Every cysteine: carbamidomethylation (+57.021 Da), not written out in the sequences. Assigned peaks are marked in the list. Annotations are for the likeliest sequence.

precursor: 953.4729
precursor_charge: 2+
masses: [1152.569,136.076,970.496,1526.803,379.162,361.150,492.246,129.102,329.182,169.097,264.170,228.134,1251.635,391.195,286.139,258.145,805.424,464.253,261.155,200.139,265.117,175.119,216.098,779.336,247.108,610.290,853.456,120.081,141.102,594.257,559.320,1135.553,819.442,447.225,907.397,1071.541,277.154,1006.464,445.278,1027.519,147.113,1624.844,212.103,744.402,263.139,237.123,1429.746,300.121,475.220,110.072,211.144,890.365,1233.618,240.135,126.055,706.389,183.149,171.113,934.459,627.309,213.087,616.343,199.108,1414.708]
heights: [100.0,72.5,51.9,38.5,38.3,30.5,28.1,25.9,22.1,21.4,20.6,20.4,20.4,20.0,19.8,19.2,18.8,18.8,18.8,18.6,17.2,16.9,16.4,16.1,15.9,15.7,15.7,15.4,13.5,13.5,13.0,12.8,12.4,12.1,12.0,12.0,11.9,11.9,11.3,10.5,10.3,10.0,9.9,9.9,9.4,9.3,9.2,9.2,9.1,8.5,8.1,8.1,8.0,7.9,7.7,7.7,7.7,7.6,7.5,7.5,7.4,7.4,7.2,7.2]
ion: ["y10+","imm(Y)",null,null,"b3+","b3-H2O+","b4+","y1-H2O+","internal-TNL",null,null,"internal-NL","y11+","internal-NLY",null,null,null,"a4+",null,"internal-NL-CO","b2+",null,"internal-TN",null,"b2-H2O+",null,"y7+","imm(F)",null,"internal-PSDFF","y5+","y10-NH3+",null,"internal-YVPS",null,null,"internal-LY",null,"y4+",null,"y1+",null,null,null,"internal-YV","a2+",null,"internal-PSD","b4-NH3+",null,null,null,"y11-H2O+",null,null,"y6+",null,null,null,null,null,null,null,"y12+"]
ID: YTNLYVPSDFFNAQVK (prob. 99%)
Modifications: none; Formula: C90H128N20O26; Monoisotopic mass: 1904.9309 Da; Precursor mass error: +0.2 ppm; Bond coverage: 10 of 15; Precursor neutral mass: 1904.931 Da

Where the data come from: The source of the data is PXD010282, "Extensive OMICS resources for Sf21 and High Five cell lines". The study's record names Spodoptera frugiperda and Trichoplusia ni. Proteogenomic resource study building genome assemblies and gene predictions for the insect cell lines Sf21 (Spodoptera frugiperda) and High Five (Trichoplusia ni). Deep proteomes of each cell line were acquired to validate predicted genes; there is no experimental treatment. The sample: strain: Sf21; material: cells; extract: tryptic peptides, high pH reversed-phase prefractionated; method: MaxQuant Andromeda peak list, HCD FTMS. Digestion protease: trypsin. Fragment peaks have been charge-reduced to 1+ wherever their charge could be determined.